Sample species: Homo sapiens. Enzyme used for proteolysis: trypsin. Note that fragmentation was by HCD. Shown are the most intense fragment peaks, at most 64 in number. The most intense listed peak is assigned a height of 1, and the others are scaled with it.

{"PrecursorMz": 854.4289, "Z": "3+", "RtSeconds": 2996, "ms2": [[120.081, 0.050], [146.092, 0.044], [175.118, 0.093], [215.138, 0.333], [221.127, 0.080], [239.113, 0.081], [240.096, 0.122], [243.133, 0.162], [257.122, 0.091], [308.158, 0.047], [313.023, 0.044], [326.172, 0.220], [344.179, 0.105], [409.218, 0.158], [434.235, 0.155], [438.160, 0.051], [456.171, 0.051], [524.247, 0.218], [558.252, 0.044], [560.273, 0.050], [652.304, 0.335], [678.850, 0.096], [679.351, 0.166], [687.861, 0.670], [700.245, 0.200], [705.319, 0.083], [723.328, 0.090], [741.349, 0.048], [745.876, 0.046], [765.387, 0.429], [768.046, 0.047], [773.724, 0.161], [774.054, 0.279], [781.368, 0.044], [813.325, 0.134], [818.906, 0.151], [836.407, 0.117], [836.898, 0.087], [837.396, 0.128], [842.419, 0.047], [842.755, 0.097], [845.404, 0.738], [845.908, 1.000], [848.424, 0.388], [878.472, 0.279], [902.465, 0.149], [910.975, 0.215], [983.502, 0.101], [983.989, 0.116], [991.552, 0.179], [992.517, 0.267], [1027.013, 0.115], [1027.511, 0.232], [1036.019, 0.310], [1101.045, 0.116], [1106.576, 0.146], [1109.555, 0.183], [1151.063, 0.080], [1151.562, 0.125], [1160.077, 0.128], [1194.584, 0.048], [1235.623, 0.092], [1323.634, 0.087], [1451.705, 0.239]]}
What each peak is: 175.118 y1 +R, 434.235 y4 +STA, 687.861 y14^2, 818.906 y16^2 +FD, 910.975 y18^2 +IA, 992.517 y19^2 +Y, 1036.019 y20^2 +S, 1109.555 y21^2 +F, 1160.077 y22^2 +T, 773.724 y22^3, 243.133 b2 +EL, 344.179 b3 +T, 741.349 b6 +FSY, 678.850 y14-H2O^2, 679.351 y14-NH3^2, 845.908 y17-NH3^2, 902.465 y18-NH3^2, 983.502 y19-H2O^2, 983.989 y19-NH3^2, 1027.013 y20-H2O^2, 1027.511 y20-NH3^2, 1101.045 y21-NH3^2, 1151.063 y22-H2O^2, 1151.562 y22-NH3^2, 326.172 b3-H2O, 560.273 b5-H2O, 723.328 b6-H2O, 836.407 b7-H2O, 215.138 a2, 848.424 precursor-H2O^3, 120.081 Imm-F, 774.054 y22^3 M+1
First choice: ELTFSYIAFDGVVGSGGRRDSTAR (confidence 0.90)
Explained intensity: 59%; Bond coverage: 9 of 23; Precursor neutral mass: 2560.265 Da